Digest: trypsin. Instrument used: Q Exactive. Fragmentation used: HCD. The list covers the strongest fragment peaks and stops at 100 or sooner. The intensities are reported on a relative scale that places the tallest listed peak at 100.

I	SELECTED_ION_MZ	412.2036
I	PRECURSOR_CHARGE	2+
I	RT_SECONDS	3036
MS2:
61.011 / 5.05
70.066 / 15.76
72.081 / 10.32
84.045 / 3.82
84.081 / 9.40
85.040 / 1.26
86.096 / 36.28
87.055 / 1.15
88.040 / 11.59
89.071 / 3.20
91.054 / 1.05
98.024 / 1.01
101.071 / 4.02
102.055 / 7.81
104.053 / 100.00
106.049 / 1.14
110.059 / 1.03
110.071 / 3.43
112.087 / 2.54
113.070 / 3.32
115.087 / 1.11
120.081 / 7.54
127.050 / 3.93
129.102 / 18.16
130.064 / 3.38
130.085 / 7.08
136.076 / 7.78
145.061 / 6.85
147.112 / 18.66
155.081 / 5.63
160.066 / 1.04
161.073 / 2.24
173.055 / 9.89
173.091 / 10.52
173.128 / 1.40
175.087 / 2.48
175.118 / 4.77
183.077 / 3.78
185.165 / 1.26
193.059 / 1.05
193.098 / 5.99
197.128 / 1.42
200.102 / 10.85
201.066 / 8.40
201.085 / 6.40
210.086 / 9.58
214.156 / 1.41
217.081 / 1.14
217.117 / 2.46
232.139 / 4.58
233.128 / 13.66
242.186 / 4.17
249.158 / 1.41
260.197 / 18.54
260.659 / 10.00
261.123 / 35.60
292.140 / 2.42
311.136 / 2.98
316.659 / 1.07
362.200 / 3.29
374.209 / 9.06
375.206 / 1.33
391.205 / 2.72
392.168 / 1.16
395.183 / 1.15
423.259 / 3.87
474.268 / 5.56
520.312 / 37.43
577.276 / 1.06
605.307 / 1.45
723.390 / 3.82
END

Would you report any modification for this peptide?
No, none.

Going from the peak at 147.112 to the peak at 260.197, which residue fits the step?
For a gap of 113.085, the match is leucine or isoleucine (L/I), with residue mass 113.084.

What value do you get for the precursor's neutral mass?
822.393 Da, found by subtracting 1.00728 from the m/z and multiplying the difference by 2.

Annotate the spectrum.
147.112 is y1 | 260.197 is y2 | 423.259 is y3 | 520.312 is y4 | 260.659 is y4^2 | 173.055 is b2 | 129.102 is y1-H2O | 130.085 is y1-NH3 | 242.186 is y2-H2O | 88.040 is a1 | 145.061 is a2 | 233.128 is int(PY-CO) | 261.123 is int(PY) | 374.209 is int(PYI) | 70.066 is P immonium | 84.081 is K-NH3 immonium | 86.096 is L/I immonium | 104.053 is M immonium | 136.076 is Y immonium

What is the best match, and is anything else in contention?
DGMPYIK
Certainty: very strong, 98%
Next best: none in contention

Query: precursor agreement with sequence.
Using the theoretical m/z of 412.2046, one obtains an error of -2.3 ppm.